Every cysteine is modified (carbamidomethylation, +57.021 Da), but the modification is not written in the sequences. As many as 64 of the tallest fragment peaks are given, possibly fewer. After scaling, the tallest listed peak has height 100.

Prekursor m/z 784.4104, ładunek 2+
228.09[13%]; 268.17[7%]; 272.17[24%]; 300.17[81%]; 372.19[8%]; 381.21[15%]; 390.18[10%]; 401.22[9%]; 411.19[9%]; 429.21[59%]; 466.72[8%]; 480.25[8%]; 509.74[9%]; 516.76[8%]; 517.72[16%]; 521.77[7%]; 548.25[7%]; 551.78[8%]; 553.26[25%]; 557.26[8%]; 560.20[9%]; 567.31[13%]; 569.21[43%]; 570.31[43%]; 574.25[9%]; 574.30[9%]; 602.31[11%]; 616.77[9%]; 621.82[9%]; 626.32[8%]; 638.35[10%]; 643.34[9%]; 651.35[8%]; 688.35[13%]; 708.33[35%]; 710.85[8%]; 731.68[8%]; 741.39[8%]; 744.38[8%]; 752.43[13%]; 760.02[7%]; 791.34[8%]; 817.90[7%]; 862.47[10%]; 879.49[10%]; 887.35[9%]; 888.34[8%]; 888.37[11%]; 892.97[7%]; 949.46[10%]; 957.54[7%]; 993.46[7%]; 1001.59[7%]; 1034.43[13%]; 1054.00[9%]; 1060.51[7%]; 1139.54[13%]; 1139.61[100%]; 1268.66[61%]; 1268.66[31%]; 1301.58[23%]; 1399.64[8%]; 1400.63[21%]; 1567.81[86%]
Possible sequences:
#1 IWEPYQLASVFSK	99%
Modifications: none
Theoretical neutral mass: 1566.8082 Da
Precursor error: -1.3 ppm
Matched intensity: 48%
Bond coverage: 6 of 12
Observed mass: 1566.806 Da
Residues the ladder does not order: I1-W2, P4-Y5, Q6-L7, S9-V10, F11-K13
Labelled peaks: 1139.61 [y10] | 1567.81 [p] | 300.17 [b2] | 1268.66 [y11] | 429.21 [b3] | 570.31 [y10^2] | 272.17 [a2] | 381.21 [y3] | 567.31 [y5] | 862.47 [y8-NH3] | 879.49 [y8] | 638.35 [y6] | 401.22 [a3] | 626.32 [y11-NH3^2]

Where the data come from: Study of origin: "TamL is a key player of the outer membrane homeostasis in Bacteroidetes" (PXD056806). Organism(s): Flavobacterium johnsoniae. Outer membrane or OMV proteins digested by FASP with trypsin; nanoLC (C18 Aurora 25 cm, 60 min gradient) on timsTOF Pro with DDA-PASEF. Experimental condition: medium: CYE medium. The proteins were cleaved with trypsin. Data were collected on timsTOF Pro.